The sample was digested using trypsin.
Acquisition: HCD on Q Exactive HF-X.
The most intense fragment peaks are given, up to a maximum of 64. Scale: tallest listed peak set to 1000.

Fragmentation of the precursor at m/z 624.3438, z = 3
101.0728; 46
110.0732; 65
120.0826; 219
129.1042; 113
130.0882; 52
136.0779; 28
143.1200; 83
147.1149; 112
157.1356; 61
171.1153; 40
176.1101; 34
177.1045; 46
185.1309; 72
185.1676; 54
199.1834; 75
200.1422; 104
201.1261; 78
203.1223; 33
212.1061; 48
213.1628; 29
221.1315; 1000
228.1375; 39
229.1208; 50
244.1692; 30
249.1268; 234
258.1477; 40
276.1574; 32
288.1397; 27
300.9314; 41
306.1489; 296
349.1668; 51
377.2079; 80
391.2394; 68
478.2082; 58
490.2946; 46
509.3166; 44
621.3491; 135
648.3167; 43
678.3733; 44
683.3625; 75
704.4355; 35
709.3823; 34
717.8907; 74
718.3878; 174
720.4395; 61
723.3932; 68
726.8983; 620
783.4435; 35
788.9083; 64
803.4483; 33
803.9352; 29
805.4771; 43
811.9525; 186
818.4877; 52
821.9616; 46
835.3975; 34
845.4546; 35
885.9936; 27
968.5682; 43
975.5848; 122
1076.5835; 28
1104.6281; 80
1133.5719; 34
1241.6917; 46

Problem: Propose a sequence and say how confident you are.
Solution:
  TFGIPNHEGLTTLLTEK - 0.99

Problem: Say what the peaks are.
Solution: immonium H = 110.0732, immonium F = 120.0826, y1-H2O = 129.1042, y1-NH3 = 130.0882, int GI-CO = 143.1200, y1 = 147.1149, int GI = 171.1153, int PN = 212.1061, a2 = 221.1315, b2 = 249.1268, y2-H2O = 258.1477, y2 = 276.1574, b3-H2O = 288.1397, b3 = 306.1489, int PNH = 349.1668, y3 = 377.2079, int PNHE = 478.2082, y4 = 490.2946, y11^2 = 621.3491, int PNHEGL = 648.3167, y12^2 = 678.3733, y6 = 704.4355, y13-H2O^2 = 717.8907, y13-NH3^2 = 718.3878, y13^2 = 726.8983, y14^2 = 783.4435, y7 = 805.4771, y15^2 = 811.9525, y9 = 975.5848, y10 = 1104.6281, y11 = 1241.6917